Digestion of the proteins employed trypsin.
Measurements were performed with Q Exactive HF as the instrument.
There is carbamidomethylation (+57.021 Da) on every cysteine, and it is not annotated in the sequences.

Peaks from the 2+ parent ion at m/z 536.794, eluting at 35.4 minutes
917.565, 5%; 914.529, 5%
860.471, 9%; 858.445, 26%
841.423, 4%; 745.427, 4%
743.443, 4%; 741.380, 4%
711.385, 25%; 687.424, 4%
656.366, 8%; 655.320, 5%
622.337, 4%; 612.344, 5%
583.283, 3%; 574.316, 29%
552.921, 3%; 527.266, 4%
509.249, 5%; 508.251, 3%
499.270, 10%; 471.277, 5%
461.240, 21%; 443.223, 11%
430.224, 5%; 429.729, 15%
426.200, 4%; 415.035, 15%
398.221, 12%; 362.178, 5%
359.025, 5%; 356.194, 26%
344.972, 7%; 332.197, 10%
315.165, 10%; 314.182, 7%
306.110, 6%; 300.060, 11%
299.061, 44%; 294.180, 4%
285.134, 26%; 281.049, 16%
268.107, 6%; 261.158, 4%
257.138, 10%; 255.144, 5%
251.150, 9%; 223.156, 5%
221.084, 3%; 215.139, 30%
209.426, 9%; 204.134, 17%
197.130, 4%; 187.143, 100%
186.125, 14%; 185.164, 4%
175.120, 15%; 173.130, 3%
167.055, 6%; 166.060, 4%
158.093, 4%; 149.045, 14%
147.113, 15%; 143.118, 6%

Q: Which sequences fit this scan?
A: TLFHIEQGK - near certain, 99%

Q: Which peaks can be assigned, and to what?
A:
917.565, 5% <unknown>; 914.529, 5% <unknown>
860.471, 9% <unknown>; 858.445, 26% <y7>
841.423, 4% <y7-NH3>; 745.427, 4% <unknown>
743.443, 4% <unknown>; 741.380, 4% <b6>
711.385, 25% <y6>; 687.424, 4% <unknown>
656.366, 8% <unknown>; 655.320, 5% <unknown>
622.337, 4% <unknown>; 612.344, 5% <b5>
583.283, 3% <unknown>; 574.316, 29% <y5>
552.921, 3% <unknown>; 527.266, 4% <internal-FHIE>
509.249, 5% <unknown>; 508.251, 3% <internal-HIEQ>
499.270, 10% <b4>; 471.277, 5% <unknown>
461.240, 21% <y4>; 443.223, 11% <y4-H2O>
430.224, 5% <unknown>; 429.729, 15% <y7(2+)>
426.200, 4% <unknown>; 415.035, 15% <unknown>
398.221, 12% <internal-LFH>; 362.178, 5% <unknown>
359.025, 5% <unknown>; 356.194, 26% <y6(2+)>
344.972, 7% <unknown>; 332.197, 10% <y3>
315.165, 10% <y3-NH3>; 314.182, 7% <y3-H2O>
306.110, 6% <unknown>; 300.060, 11% <unknown>
299.061, 44% <unknown>; 294.180, 4% <unknown>
285.134, 26% <internal-FH>; 281.049, 16% <unknown>
268.107, 6% <unknown>; 261.158, 4% <internal-LF>
257.138, 10% <internal-FH-CO>; 255.144, 5% <unknown>
251.150, 9% <internal-HI>; 223.156, 5% <internal-HI-CO>
221.084, 3% <unknown>; 215.139, 30% <b2>
209.426, 9% <unknown>; 204.134, 17% <y2>
197.130, 4% <b2-H2O>; 187.143, 100% <a2>
186.125, 14% <y2-H2O>; 185.164, 4% <unknown>
175.120, 15% <unknown>; 173.130, 3% <unknown>
167.055, 6% <unknown>; 166.060, 4% <unknown>
158.093, 4% <unknown>; 149.045, 14% <unknown>
147.113, 15% <y1>; 143.118, 6% <unknown>

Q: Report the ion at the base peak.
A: The identity of the m/z 187.143 peak is a2: the first 2 residues (TL), charge 1+, minus CO.